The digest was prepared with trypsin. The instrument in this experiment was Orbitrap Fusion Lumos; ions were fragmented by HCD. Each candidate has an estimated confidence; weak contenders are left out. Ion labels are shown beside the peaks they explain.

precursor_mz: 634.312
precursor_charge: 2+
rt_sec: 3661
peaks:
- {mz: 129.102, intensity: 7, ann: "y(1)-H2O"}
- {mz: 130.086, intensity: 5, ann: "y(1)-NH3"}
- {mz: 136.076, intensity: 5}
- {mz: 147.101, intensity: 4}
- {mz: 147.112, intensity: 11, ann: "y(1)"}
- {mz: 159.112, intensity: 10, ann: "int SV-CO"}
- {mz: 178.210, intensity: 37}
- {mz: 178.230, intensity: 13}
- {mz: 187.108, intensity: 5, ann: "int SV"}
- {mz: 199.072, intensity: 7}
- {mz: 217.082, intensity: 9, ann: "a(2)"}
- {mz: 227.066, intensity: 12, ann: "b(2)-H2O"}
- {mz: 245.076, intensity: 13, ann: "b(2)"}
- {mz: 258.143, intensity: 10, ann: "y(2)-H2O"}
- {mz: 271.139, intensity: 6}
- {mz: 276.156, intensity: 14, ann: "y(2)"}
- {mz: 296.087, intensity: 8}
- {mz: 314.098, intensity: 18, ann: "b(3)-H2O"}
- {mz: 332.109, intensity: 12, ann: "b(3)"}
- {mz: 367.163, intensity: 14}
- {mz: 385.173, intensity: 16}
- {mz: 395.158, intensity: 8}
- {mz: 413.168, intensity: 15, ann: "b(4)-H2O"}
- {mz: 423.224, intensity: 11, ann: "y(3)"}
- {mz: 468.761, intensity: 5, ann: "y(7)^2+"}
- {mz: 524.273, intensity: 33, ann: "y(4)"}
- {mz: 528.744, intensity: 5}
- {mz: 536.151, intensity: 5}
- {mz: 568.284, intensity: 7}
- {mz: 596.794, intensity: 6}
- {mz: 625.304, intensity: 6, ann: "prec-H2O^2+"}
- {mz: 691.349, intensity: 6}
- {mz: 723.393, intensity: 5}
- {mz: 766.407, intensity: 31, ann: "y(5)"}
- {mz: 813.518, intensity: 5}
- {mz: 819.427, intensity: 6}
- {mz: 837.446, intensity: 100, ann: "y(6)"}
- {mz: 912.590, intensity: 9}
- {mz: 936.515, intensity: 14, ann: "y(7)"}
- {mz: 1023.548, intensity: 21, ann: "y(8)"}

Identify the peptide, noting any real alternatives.
* EDSVAK(+114.04)TFEK, 0.99

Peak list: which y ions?
y1, y2, y3, y4, y5, y6, y7 and y8.

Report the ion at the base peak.
Assignment for m/z 837.446: y(6), i.e. the last 6 residues (AKTFEK), charge 1+.

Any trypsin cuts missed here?
Missed sites: 0.

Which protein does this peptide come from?
E3 ubiquitin-protein ligase RNF213 (RNF213, Q63HN8), residues 988 to 997.